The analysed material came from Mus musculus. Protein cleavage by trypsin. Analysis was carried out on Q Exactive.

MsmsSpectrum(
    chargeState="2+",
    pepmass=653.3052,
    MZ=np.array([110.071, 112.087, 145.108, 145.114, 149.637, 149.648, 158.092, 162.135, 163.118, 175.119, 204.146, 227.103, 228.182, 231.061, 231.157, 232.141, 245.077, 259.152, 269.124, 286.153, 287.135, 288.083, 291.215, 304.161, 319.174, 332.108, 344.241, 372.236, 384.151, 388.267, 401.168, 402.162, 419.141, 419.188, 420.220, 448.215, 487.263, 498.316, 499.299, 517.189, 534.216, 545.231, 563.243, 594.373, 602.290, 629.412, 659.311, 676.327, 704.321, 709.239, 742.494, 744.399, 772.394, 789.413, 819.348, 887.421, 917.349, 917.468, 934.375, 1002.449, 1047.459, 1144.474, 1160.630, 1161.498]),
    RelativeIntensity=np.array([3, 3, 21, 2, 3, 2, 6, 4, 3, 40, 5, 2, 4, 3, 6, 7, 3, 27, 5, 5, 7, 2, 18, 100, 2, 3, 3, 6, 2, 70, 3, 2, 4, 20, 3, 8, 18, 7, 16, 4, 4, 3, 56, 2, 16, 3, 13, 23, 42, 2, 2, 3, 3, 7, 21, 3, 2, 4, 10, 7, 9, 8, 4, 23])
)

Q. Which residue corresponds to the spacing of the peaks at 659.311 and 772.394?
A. Observed difference: 113.083. Matching residue: leucine or isoleucine (L/I). Residue mass: 113.084.

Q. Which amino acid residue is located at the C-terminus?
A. R, that is, arginine.

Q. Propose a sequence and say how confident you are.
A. [iTRAQ4plex]-NLDDGIDDER, probability 0.99

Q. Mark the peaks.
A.
112.087 → Imm-R-NH3
145.108 → tag ion
158.092 → y1-NH3+
175.119 → y1+
231.061 → int DD
231.157 → a1+
245.077 → int DE
259.152 → b1+
286.153 → y2-H2O+
287.135 → y2-NH3+
288.083 → int DDG
304.161 → y2+
344.241 → a2+
372.236 → b2+
401.168 → y7-H2O++
402.162 → y3-NH3+
419.188 → y3+
487.263 → b3+
517.189 → y4-NH3+
534.216 → y4+
602.290 → b4+
659.311 → b5+
704.321 → y6+
744.399 → a6+
772.394 → b6+
819.348 → y7+
887.421 → b7+
917.349 → y8-NH3+
934.375 → y8+
1002.449 → b8+
1047.459 → y9+

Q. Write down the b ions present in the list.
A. b1, b2, b3, b4, b5, b6, b7 and b8.